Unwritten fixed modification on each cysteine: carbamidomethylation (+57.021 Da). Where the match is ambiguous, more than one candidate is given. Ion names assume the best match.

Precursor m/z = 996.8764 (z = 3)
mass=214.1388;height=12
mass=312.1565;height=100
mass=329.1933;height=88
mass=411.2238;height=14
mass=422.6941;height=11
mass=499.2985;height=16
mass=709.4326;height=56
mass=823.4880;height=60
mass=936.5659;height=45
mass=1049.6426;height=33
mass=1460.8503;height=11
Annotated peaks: 312.1565 [int PVD], 329.1933 [y3], 411.2238 [int PVDV], 499.2985 [y5], 709.4326 [y7], 823.4880 [y8], 936.5659 [y9], 1049.6426 [y10]
Likeliest peptide: ILPIEDM[Oxidation]PFLADGTPVDVILNPLGIPGR - low
Precursor neutral mass: 2987.607 Da

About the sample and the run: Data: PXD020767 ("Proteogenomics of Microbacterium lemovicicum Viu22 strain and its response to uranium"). organism=Microbacterium sp. LEw-1055. The peptides come from proteins digested with trypsin. Measurements were performed with Q Exactive HF as the instrument.